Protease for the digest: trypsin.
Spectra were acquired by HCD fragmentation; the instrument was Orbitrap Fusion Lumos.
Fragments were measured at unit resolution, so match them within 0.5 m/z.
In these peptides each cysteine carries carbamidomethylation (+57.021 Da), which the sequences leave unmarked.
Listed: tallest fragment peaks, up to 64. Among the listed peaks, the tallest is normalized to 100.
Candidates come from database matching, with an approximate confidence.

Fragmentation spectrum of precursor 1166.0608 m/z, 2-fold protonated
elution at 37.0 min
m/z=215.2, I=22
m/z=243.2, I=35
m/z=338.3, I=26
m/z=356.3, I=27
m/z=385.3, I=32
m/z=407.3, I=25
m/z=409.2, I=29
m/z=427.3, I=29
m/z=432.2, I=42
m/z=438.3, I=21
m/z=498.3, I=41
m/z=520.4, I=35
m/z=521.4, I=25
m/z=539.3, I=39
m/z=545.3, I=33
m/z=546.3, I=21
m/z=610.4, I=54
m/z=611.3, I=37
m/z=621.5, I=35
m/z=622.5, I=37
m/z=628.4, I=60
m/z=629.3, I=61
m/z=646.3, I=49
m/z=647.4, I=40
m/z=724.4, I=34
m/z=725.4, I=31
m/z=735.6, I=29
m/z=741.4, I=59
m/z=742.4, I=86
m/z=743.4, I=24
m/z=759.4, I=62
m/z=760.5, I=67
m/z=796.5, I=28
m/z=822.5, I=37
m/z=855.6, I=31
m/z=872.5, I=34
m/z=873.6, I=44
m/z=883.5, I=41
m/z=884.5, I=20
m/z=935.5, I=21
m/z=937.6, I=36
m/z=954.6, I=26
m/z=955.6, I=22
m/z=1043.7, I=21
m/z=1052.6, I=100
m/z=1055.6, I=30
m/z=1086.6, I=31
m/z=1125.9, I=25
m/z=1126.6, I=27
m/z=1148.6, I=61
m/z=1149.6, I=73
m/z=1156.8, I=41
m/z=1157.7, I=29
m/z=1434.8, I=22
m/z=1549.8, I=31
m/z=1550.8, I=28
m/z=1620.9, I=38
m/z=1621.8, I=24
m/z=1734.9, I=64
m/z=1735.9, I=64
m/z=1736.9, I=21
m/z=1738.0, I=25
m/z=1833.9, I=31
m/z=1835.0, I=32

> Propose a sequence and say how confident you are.
ELLAAVNADDYTTASWATYQK (99%)

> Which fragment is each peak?
438.3 y3, 539.3 y4, 610.4 y5, 796.5 y6, 883.5 y7, 954.6 y8, 1055.6 y9, 1156.8 y10, 1434.8 y12, 1549.8 y13, 1620.9 y14, 1734.9 y15, 1833.9 y16, 243.2 b2, 356.3 b3, 427.3 b4, 498.3 b5, 338.3 b3-H2O, 409.2 b4-H2O, 215.2 a2, 884.5 y7 iso1, 1157.7 y10 iso1, 1550.8 y13 iso1, 1621.8 y14 iso1, 1735.9 y15 iso1, 1835.0 y16 iso1